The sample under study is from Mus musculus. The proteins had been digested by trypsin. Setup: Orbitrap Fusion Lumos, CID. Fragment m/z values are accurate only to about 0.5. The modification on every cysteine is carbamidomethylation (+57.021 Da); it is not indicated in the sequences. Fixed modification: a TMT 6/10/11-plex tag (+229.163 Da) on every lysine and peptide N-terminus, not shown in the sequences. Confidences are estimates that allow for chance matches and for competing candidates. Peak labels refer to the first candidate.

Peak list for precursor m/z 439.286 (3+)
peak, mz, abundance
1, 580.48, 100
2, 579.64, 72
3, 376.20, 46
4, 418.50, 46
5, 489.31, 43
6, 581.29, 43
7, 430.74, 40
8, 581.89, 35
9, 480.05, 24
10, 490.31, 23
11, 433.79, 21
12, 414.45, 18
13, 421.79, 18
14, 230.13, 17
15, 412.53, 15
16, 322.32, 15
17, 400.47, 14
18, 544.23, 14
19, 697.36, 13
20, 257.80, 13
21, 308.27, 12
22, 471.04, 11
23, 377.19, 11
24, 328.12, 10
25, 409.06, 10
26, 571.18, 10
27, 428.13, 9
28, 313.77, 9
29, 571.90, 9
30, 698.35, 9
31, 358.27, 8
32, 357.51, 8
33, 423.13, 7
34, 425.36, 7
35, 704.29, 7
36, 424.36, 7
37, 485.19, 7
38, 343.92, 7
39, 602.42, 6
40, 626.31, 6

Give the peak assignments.
376.20: y1; 489.31: y2; 602.42: y3; 480.05: y6²⁺; 257.80: b2²⁺; 322.32: b3²⁺; 414.45: b5²⁺; 626.31: b3-NH3; 471.04: b6²⁺ or y6-H2O²⁺; 377.19: y1 iso1

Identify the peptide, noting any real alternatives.
QREAILK
Confidence: 0.95

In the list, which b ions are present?
b2, b3 and b5.